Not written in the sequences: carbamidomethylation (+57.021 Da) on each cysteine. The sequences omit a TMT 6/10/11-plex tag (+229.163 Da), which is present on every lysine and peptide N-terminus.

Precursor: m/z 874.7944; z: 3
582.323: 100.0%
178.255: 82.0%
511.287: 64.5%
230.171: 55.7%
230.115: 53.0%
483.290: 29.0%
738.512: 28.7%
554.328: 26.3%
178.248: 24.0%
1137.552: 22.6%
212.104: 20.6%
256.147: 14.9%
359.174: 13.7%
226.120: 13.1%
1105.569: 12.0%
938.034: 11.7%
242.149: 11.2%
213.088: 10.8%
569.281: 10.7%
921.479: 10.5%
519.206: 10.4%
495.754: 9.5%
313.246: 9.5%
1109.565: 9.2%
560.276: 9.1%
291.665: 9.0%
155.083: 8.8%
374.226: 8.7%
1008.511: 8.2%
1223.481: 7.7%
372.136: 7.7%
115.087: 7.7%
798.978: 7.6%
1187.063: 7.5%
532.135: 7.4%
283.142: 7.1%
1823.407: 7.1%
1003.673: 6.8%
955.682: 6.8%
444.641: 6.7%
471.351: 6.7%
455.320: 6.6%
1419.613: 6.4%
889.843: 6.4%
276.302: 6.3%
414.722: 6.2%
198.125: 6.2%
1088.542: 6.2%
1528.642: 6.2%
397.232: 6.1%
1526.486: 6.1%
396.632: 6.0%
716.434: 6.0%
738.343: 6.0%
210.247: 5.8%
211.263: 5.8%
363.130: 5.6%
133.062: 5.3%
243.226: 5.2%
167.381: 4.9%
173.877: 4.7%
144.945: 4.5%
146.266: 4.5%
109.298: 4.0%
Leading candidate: GSHAPQGGSEPGLIKPNFCPN
Assignment confidence: very strong, 99%
Close rivals: -
Mods: only the fixed ones | Intensity explained: 68% | Observed mass: 2621.361 Da | Peptide ends: one end was not made by the enzyme | Order not fixed by the main ion series: G1-S2, P5-G8, P11-I14, P16-C19
Peak annotations:
582.323: 100.0% b4
178.255: 82.0% n/a
511.287: 64.5% b3
230.171: 55.7% intact tag
230.115: 53.0% y2
483.290: 29.0% a3
738.512: 28.7% PGLIK internal
554.328: 26.3% a4
178.248: 24.0% n/a
1137.552: 22.6% b10
212.104: 20.6% y2-H2O
256.147: 14.9% b3++
359.174: 13.7% PNF internal
226.120: 13.1% PQ internal
1105.569: 12.0% y7
938.034: 11.7% b15++
242.149: 11.2% n/a
213.088: 10.8% y2-NH3
569.281: 10.7% b10++
921.479: 10.5% b8
519.206: 10.4% y4-H2O
495.754: 9.5% b9-H2O++
313.246: 9.5% n/a
1109.565: 9.2% a10
560.276: 9.1% b10-H2O++
291.665: 9.0% b4++
155.083: 8.8% PG internal
374.226: 8.7% b2
1008.511: 8.2% b9
1223.481: 7.7% n/a
372.136: 7.7% y3-H2O
115.087: 7.7% n/a
798.978: 7.6% n/a
1187.063: 7.5% n/a
532.135: 7.4% n/a
283.142: 7.1% PQG internal
1823.407: 7.1% n/a
1003.673: 6.8% n/a
955.682: 6.8% n/a
444.641: 6.7% n/a
471.351: 6.7% IK internal
455.320: 6.6% KP internal
1419.613: 6.4% n/a
889.843: 6.4% n/a
276.302: 6.3% n/a
414.722: 6.2% n/a
198.125: 6.2% PQ-CO internal
1088.542: 6.2% y7-NH3
1528.642: 6.2% n/a
397.232: 6.1% n/a
1526.486: 6.1% n/a
396.632: 6.0% n/a
716.434: 6.0% KPNF internal
738.343: 6.0% n/a
210.247: 5.8% n/a
211.263: 5.8% n/a
363.130: 5.6% n/a
133.062: 5.3% y1
243.226: 5.2% n/a
167.381: 4.9% n/a
173.877: 4.7% n/a
144.945: 4.5% n/a
146.266: 4.5% n/a
109.298: 4.0% n/a

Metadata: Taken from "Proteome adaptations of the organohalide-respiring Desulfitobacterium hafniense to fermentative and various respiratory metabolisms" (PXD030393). Sample origin: Desulfitobacterium hafniense DCB-2. Sample details: strain: DCB-2; material: cells; extract: OFF-Gel peptide fraction; fraction: 09. Digest: trypsin. The spectra come from Orbitrap Fusion Lumos, and fragmentation was by HCD.